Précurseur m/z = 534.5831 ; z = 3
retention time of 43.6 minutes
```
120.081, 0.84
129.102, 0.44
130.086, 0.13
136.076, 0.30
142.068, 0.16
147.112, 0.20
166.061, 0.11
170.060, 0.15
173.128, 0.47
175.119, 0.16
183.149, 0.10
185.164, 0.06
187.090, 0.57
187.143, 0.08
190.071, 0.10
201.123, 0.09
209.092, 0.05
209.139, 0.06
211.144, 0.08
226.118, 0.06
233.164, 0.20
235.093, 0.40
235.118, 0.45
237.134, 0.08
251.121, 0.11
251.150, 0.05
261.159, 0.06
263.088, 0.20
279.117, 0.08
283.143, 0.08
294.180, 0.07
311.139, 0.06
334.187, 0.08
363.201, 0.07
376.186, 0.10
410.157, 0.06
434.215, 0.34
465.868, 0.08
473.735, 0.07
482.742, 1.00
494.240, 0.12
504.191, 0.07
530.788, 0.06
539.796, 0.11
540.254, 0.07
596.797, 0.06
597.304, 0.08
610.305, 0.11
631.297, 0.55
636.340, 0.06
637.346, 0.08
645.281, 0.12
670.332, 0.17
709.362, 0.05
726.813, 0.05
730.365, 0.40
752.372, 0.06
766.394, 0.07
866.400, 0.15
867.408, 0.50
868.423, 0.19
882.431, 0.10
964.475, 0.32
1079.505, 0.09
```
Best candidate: MMFIDPHVHMTSR
Est. probability: 99%
Mods: none | Chemical formula: C69H108N20O18S3 | Calculated mass: 1600.7313 Da | Error: -2.4 ppm | Bond coverage: 10 of 12 | Neutral mass: 1600.727 Da | Residues whose order the peaks leave open: T11-S12
Ions assigned:
175.119 y1
363.201 y3
494.240 y4
631.297 y5
730.365 y6
434.215 y7^2
964.475 y8
482.742 y8^2
1079.505 y9
540.254 y9^2
596.797 y10^2
670.332 y11^2
263.088 b2
410.157 b3
473.735 y8-H2O^2
235.093 a2
209.139 internal HV-CO
233.164 internal FI-CO
235.118 internal PH
237.134 internal HV
251.121 internal MF-CO
261.159 internal FI
279.117 internal MF
334.187 internal PHV
376.186 internal FID
120.081 imm(F)
597.304 y10^2+i

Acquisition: This sample is of Maribacter sp. MAR_2009_72 origin. The study asks how particle-associated Maribacter strains degrade laminarin without a canonical polysaccharide utilization locus. Maribacter sp. MAR_2009_72 was grown on limiting casamino acids alone or with added laminarin, glucose or galactose, in triplicate cultures, and whole-cell proteomes were compared. Recorded for this sample: strain: MAR_2009_72 (DSM 29384); material: cells; medium: HaHa_100V with 0.3 g/L casamino acids; treatment: galactose; dose: 2 g/L; time: harvest at OD600 0.25. Proteolysis: trypsin. The measurements used Q Exactive HF as the mass spectrometer and HCD for fragmentation.